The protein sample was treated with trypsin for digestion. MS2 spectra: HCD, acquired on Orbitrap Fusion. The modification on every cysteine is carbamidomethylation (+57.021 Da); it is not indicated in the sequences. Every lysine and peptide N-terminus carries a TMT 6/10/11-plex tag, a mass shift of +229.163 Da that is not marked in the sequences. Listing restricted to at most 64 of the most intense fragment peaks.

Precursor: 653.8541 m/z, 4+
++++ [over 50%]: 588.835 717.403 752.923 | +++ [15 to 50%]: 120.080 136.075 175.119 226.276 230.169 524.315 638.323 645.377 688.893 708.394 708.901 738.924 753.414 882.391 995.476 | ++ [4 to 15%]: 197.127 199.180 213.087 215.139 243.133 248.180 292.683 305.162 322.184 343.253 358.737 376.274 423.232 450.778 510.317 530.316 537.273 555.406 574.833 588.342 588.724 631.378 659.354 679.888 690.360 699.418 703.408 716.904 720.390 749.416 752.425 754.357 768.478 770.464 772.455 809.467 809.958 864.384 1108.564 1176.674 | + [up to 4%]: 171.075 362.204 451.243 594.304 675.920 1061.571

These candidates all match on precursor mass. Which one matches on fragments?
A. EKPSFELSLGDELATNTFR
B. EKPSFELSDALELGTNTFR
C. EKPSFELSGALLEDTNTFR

C fits best.

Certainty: 99%
Assigned peaks: 175.119 [y1 +R] | 322.184 [y2 +F] | 423.232 [y3 +T] | 537.273 [y4 +N] | 638.323 [y5 +T] | 882.391 [y7 +ED] | 995.476 [y8 +L] | 1108.564 [y9 +L] | 358.737 [b2^2 +EK] | 450.778 [b4^2 +PS] | 524.315 [b5^2 +F] | 1176.674 [b6 +E] | 588.835 [b6^2] | 645.377 [b7^2 +L] | 688.893 [b8^2 +S] | 717.403 [b9^2 +G] | 752.923 [b10^2 +A] | 809.467 [b11^2 +L] | 305.162 [y2-NH3] | 864.384 [y7-H2O] | 679.888 [b8-H2O^2] | 708.394 [b9-H2O^2] | 215.139 [EL-CO internal] | 243.133 [EL internal] | 120.080 [imm F] | 230.169 [intact tag] | 708.901 [b9-H2O^2 13C]